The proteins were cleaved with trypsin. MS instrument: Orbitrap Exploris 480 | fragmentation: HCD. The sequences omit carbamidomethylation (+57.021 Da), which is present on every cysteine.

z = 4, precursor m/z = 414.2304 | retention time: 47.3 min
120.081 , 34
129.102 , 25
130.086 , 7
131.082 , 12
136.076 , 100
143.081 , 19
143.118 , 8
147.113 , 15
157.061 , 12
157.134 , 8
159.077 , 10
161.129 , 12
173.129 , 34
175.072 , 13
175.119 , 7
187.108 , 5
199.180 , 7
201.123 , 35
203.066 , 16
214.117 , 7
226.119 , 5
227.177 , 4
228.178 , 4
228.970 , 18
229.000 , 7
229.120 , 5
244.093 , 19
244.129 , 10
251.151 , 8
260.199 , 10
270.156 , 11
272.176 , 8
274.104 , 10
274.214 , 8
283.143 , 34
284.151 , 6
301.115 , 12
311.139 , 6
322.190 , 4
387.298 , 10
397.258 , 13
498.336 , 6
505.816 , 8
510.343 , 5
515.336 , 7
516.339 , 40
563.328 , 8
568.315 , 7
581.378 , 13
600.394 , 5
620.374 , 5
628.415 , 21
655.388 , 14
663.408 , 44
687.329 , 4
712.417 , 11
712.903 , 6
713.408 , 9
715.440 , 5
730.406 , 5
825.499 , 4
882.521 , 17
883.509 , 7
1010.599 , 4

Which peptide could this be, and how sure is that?
AASDALDKGLMAIHIK
Confidence in the match: confident, 99%

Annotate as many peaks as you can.
y1-H2O (129.102), y1-NH3 (130.086), b2 (143.081), y1 (147.113), y2 (260.199), y3 (397.258), y9++ (505.816), y4 (510.343), y10++ (563.328), y5 (581.378), y12++ (655.388), y6 (712.417), y13++ (712.903), y13++ 13C (713.408), y7 (825.499), y8 (882.521), y9 (1010.599)